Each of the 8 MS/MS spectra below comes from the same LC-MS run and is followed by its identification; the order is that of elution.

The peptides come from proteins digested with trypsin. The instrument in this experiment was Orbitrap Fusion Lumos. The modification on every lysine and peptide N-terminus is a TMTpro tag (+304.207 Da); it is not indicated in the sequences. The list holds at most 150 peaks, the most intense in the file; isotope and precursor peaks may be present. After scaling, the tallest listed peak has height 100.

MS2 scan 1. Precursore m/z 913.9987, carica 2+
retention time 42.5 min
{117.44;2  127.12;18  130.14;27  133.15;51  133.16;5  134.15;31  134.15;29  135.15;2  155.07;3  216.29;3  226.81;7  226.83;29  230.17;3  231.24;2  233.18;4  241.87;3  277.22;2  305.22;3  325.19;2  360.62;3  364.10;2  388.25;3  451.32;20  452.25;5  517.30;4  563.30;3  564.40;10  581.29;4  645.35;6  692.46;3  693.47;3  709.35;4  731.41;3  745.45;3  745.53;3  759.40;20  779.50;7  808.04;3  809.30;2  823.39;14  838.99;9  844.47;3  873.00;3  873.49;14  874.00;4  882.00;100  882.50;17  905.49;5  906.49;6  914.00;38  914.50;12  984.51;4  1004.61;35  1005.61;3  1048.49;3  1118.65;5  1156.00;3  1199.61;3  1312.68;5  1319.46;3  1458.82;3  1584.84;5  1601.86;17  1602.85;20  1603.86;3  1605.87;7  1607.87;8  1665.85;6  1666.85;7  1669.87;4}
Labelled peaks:
882.00 → parent-CH4SO++
133.15 → reporter ion
914.00 → parent++
1004.61 → y6
134.15 → reporter ion
134.15 → reporter ion
130.14 → reporter ion
759.40 → b4-CH4SO
451.32 → y1
127.12 → reporter ion
882.50 → parent-CH4SO++ iso1
823.39 → b4
914.50 → parent++ iso1
564.40 → y2
779.50 → y4
645.35 → b3-CH4SO
1118.65 → y7
905.49 → parent-NH3++
452.25 → b1
1312.68 → b9-CH4SO
133.16 → reporter ion
581.29 → b2
709.35 → b3
984.51 → b6-CH4SO
517.30 → b2-CH4SO
1005.61 → y6 iso1
692.46 → y3
305.22 → intact tag
693.47 → y3 iso1
135.15 → reporter ion
Peptide: M[Oxidation]EQNPQSQLK
Est. probability: 0.99
Not ruled out: n/a
Residues the ladder does not order: P5-Q6

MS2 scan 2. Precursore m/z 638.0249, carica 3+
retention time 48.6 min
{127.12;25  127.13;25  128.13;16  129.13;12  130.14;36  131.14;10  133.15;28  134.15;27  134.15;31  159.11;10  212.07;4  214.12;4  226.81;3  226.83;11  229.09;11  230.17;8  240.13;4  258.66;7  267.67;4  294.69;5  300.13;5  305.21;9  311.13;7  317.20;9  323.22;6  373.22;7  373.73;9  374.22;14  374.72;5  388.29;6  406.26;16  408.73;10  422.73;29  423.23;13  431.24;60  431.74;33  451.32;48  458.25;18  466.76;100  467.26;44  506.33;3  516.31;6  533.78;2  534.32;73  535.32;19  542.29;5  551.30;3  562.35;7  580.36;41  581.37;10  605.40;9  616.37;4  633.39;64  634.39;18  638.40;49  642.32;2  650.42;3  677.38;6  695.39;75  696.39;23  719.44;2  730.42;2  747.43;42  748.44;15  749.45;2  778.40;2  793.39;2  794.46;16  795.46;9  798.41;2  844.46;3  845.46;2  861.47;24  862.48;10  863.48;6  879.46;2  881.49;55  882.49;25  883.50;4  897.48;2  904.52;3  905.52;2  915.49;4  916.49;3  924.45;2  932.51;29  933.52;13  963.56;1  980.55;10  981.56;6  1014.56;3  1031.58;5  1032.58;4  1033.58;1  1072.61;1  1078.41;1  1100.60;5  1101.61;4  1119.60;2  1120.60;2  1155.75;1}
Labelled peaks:
695.39 → y3
534.32 → b2
633.39 → b3
881.49 → y5
451.32 → y1
747.43 → b4
580.36 → y2
130.14 → reporter ion
134.15 → reporter ion
932.51 → b6
133.15 → reporter ion
134.15 → reporter ion
127.13 → reporter ion
127.12 → reporter ion
882.49 → y5 iso1
861.47 → b5
696.39 → y3 iso1
535.32 → b2 iso1
634.39 → b3 iso1
794.46 → y4
128.13 → reporter ion
406.26 → b1
748.44 → b4 iso1
933.52 → b6 iso1
129.13 → reporter ion
229.09 → internal NN
862.48 → b5 iso1
131.14 → reporter ion
980.55 → y6
581.37 → y2 iso1
305.21 → intact tag
605.40 → a3
795.46 → y4 iso1
562.35 → y2-H2O
516.31 → b2-H2O
981.56 → y6 iso1
863.48 → b5 iso2
677.38 → y3-H2O
1100.60 → b8-H2O
1031.58 → b7
300.13 → internal NNA
1032.58 → b7 iso1
883.50 → y5 iso2
616.37 → b3-NH3
915.49 → b6-NH3
214.12 → internal VN
1101.61 → b8-H2O iso1
904.52 → a6
1014.56 → b7-NH3
916.49 → b6-NH3 iso1
506.33 → a2
905.52 → a6 iso1
719.44 → a4
1033.58 → b7 iso2
Peptide: TQVNNAVSVDEK
Est. probability: 0.99
Not ruled out: n/a
Residues the ladder does not order: none

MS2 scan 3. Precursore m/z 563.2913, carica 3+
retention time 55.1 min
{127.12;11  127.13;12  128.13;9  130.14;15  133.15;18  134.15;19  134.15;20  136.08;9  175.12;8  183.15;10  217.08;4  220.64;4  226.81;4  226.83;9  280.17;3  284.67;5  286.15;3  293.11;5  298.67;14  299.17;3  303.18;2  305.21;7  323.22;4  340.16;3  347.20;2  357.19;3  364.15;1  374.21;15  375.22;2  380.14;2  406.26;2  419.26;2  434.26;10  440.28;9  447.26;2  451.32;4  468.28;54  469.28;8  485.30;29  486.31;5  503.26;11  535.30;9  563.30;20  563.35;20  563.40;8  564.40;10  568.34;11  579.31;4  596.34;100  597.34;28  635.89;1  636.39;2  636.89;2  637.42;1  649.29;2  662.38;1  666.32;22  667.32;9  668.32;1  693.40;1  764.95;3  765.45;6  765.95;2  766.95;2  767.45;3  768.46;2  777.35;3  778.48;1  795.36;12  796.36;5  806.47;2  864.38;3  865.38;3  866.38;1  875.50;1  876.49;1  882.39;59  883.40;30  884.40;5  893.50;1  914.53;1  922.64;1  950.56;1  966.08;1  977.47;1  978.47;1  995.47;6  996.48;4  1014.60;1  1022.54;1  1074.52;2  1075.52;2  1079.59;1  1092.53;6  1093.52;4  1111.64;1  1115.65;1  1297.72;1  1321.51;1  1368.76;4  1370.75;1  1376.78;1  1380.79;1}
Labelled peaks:
596.34 → b2
882.39 → y7
468.28 → b1
883.40 → y7 iso1
597.34 → b2 iso1
666.32 → y5
134.15 → reporter ion
134.15 → reporter ion
133.15 → reporter ion
374.21 → y3
130.14 → reporter ion
795.36 → y6
127.13 → reporter ion
503.26 → y4
568.34 → a2
127.12 → reporter ion
440.28 → a1
667.32 → y5 iso1
136.08 → imm. Y
128.13 → reporter ion
175.12 → y1
469.28 → b1 iso1
305.21 → intact tag
995.47 → y8
1092.53 → y9
796.36 → y6 iso1
884.40 → y7 iso2
293.11 → internal EY
579.31 → b2-NH3
996.48 → y8 iso1
1093.52 → y9 iso1
217.08 → internal SE
286.15 → y2-NH3
357.19 → y3-NH3
864.38 → y7-H2O
777.35 → y6-H2O
865.38 → y7-H2O iso1
806.47 → b4
380.14 → internal SEY
375.22 → y3 iso1
303.18 → y2
649.29 → y5-NH3
1074.52 → y9-H2O
1075.52 → y9-H2O iso1
778.48 → a4
364.15 → internal YEA
1022.54 → b6
977.47 → y8-H2O
875.50 → b5-H2O
893.50 → b5
866.38 → y7-H2O iso2
668.32 → y5 iso2
Peptide: YQPLSEYEAQR
Est. probability: 0.99
Not ruled out: n/a
Residues the ladder does not order: none

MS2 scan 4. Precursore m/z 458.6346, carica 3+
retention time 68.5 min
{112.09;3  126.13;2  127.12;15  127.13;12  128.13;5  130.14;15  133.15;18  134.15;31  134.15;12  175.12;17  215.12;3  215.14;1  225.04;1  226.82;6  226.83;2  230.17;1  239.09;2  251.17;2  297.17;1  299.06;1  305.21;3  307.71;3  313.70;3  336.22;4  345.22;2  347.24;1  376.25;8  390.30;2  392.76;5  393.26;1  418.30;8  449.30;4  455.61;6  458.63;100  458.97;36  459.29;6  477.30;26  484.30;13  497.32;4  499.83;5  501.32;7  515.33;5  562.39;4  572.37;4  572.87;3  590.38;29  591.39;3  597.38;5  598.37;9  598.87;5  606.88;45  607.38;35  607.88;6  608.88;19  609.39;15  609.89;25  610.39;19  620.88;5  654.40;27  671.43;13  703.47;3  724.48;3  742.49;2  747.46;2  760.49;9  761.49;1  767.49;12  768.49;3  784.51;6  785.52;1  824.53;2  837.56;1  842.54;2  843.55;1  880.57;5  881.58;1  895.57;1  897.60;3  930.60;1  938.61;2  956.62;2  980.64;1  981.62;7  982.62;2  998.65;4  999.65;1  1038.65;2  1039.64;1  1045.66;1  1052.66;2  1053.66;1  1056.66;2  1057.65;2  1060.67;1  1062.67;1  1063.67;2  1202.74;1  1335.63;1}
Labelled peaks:
458.63 → parent+++
458.97 → parent+++ iso1
134.15 → reporter ion
590.38 → b3
654.40 → y6-NH3
477.30 → b2
133.15 → reporter ion
175.12 → y1
130.14 → reporter ion
127.12 → reporter ion
671.43 → y6
484.30 → y4-NH3
134.15 → reporter ion
767.49 → y7-NH3
127.13 → reporter ion
760.49 → b5
376.25 → b1
981.62 → y9-NH3
501.32 → y4
784.51 → y7
499.83 → y9++
128.13 → reporter ion
597.38 → y5-NH3
880.57 → y8-NH3
392.76 → y7++
562.39 → a3
336.22 → y6++
998.65 → y9
572.37 → b3-H2O
449.30 → y8++
591.39 → b3 iso1
305.21 → intact tag
768.49 → y7-NH3 iso1
112.09 → imm. R-NH3
703.47 → b4
897.60 → y8
307.71 → y5++
126.13 → reporter ion
982.62 → y9-NH3 iso1
251.17 → y4++
761.49 → b5 iso1
393.26 → y7++ iso1
215.14 → internal TL
785.52 → y7 iso1
881.58 → y8-NH3 iso1
999.65 → y9 iso1
930.60 → b7
980.64 → y9-H2O
Peptide: ATLLGLGLRR
Est. probability: 0.99
Not ruled out: n/a
Residues the ladder does not order: L8-R9

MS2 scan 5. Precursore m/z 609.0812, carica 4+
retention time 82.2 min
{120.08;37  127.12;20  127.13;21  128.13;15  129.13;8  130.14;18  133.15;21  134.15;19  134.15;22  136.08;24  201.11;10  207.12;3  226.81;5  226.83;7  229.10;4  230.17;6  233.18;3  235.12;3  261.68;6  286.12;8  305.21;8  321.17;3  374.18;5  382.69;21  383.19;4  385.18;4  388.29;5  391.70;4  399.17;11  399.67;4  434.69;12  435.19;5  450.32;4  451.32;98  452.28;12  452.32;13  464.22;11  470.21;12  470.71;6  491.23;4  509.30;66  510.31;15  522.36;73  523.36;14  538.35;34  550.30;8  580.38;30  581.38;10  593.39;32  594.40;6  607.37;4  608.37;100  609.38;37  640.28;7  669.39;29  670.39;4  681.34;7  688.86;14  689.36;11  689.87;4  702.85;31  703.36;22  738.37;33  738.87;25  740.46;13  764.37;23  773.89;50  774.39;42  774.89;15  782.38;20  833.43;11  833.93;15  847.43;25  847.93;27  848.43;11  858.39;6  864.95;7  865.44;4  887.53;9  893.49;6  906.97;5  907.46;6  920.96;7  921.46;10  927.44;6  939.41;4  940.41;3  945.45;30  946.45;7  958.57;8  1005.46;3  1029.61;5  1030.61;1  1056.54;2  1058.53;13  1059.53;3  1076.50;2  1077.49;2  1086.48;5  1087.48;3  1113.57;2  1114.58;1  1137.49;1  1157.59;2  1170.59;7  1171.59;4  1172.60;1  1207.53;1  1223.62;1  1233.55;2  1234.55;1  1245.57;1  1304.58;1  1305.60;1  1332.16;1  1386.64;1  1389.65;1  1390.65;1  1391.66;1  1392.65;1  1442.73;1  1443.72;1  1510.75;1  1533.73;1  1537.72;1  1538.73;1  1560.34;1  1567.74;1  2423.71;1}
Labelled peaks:
451.32 → y1
522.36 → y2
509.30 → b2
773.89 → b13++
774.39 → b13++ iso1
120.08 → imm. F
738.37 → b12++
593.39 → y3
702.85 → b11++
580.38 → a3
847.93 → b14++ iso1
847.43 → b14++
738.87 → b12++ iso1
136.08 → imm. Y
703.36 → b11++ iso1
134.15 → reporter ion
127.13 → reporter ion
133.15 → reporter ion
127.12 → reporter ion
134.15 → reporter ion
130.14 → reporter ion
510.31 → b2 iso1
128.13 → reporter ion
774.89 → b13++ iso2
523.36 → y2 iso1
740.46 → y4
452.32 → y1 iso1
452.28 → b1
848.43 → b14++ iso2
921.46 → b15++ iso1
201.11 → internal PM-CO
581.38 → a3 iso1
887.53 → y5
286.12 → internal PMG
958.57 → y6
129.13 → reporter ion
305.21 → intact tag
920.96 → b15++
1170.59 → b9
864.95 → y14++
594.40 → y3 iso1
893.49 → b6
261.68 → y2++
1029.61 → y7
1171.59 → b9 iso1
865.44 → y14++ iso1
229.10 → internal PM
207.12 → internal PH-CO
235.12 → internal PH
1113.57 → b8
1056.54 → b7
1030.61 → y7 iso1
1114.58 → b8 iso1
1172.60 → b9 iso2
Peptide: FGVPMGYGGPHAAFFAAK
Est. probability: 0.99
Not ruled out: n/a
Residues the ladder does not order: V3-P4, M5-G6, P10-H11

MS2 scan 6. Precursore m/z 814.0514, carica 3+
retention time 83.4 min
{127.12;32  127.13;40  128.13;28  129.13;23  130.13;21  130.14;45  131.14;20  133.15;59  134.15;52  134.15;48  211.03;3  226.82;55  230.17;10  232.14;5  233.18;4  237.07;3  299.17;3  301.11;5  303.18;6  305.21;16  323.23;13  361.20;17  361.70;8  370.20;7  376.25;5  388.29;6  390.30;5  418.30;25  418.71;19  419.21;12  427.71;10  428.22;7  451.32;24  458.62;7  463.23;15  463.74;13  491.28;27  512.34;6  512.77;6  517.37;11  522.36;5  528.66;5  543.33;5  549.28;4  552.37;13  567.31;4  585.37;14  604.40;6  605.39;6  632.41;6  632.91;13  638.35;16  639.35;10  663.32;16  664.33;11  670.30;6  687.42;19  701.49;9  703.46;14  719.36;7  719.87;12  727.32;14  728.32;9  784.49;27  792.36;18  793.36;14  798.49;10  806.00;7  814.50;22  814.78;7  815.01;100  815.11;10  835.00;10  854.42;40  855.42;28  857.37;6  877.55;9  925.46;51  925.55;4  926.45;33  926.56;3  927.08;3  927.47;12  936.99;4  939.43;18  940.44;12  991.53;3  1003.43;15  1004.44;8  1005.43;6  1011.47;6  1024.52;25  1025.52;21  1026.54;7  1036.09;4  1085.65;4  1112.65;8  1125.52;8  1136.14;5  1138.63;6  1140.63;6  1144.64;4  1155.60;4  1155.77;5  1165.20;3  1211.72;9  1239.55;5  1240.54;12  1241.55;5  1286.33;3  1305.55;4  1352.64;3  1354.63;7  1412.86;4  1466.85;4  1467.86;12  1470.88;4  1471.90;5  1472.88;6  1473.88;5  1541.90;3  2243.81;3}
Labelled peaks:
133.15 → reporter ion
134.15 → reporter ion
925.46 → b6
134.15 → reporter ion
130.14 → reporter ion
854.42 → b5
127.13 → reporter ion
926.45 → b6 iso1
127.12 → reporter ion
855.42 → b5 iso1
128.13 → reporter ion
491.28 → b2
1024.52 → b7
129.13 → reporter ion
1025.52 → b7 iso1
130.13 → reporter ion
131.14 → reporter ion
939.43 → y9-CH4SO
792.36 → y8-CH4SO
663.32 → y7-CH4SO
305.21 → intact tag
638.35 → b3
1003.43 → y9
793.36 → y8-CH4SO iso1
727.32 → y7
940.44 → y9-CH4SO iso1
664.33 → y7-CH4SO iso1
639.35 → b3 iso1
728.32 → y7 iso1
1004.44 → y9 iso1
670.30 → y6
303.18 → y3
232.14 → y2
376.25 → b1
1239.55 → y12-CH4SO
301.11 → internal DNA
549.28 → y5-CH4SO
Peptide: ADFTDAVIDNAFEGGYM[Oxidation]AGR
Est. probability: 0.99
Not ruled out: n/a
Residues the ladder does not order: T4-D5, I8-A11, F12-E13, G15-M17, G19-R20

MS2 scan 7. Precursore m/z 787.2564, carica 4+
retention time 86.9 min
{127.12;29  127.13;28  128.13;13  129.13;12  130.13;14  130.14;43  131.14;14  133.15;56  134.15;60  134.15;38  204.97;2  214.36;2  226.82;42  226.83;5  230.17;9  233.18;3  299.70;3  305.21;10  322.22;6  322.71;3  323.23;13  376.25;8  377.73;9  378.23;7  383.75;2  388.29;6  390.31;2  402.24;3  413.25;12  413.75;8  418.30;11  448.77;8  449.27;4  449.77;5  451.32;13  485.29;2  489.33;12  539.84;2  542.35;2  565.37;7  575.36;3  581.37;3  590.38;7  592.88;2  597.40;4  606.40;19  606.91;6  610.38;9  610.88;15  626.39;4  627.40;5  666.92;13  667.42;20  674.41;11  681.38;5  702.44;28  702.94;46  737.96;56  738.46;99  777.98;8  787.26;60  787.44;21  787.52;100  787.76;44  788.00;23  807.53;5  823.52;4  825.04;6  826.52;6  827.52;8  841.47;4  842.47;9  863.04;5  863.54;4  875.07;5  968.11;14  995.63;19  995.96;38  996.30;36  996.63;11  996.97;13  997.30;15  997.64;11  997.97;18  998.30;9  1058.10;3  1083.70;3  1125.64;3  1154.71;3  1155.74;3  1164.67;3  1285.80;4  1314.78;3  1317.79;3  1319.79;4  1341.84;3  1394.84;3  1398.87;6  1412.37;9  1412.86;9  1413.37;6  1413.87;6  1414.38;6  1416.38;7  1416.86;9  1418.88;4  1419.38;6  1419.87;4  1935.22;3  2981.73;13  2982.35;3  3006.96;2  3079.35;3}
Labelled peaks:
787.52 → parent++++ iso1
787.26 → parent++++
134.15 → reporter ion
133.15 → reporter ion
130.14 → reporter ion
134.15 → reporter ion
127.12 → reporter ion
127.13 → reporter ion
606.40 → b5++
995.63 → y3-NH3
131.14 → reporter ion
968.11 → y13++
130.13 → reporter ion
451.32 → y1
128.13 → reporter ion
129.13 → reporter ion
418.30 → b1
997.64 → y3-NH3 iso2
996.63 → y3-NH3 iso1
305.21 → intact tag
777.98 → y9++
565.37 → b2
606.91 → b5++ iso1
1398.87 → y7
825.04 → b10++
863.04 → y11++
1285.80 → y6
863.54 → y11++ iso1
823.52 → y15+++
597.40 → b5-H2O++
1083.70 → y4
1935.22 → y13
390.31 → a1
592.88 → y5++
542.35 → y4++
Peptide: LFLTKPLGIGVLTTAEKK
Est. probability: 0.99
Not ruled out: n/a
Residues the ladder does not order: T4-K5, P6-L7, G8-I9, A15-K17

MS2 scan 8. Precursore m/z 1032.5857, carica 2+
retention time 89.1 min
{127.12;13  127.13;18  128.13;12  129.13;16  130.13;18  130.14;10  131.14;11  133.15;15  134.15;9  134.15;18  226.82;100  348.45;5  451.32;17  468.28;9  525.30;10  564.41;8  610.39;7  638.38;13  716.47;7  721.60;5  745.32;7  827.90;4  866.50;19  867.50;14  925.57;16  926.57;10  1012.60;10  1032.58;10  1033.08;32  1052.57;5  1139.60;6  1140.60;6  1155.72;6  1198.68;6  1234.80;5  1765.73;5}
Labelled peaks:
866.50 → b5
130.13 → reporter ion
127.13 → reporter ion
134.15 → reporter ion
451.32 → y1
925.57 → y5
129.13 → reporter ion
133.15 → reporter ion
867.50 → b5 iso1
638.38 → b3
127.12 → reporter ion
128.13 → reporter ion
131.14 → reporter ion
525.30 → b2
1012.60 → y6
1032.58 → parent++
130.14 → reporter ion
926.57 → y5 iso1
134.15 → reporter ion
468.28 → b1
564.41 → y2
610.39 → a3
1140.60 → b7 iso1
1198.68 → y7
1139.60 → b7
1052.57 → b6
Peptide: YGILDWSPTYLK
Est. probability: 0.99
Not ruled out: n/a
Residues the ladder does not order: L4-D5, P8-Y10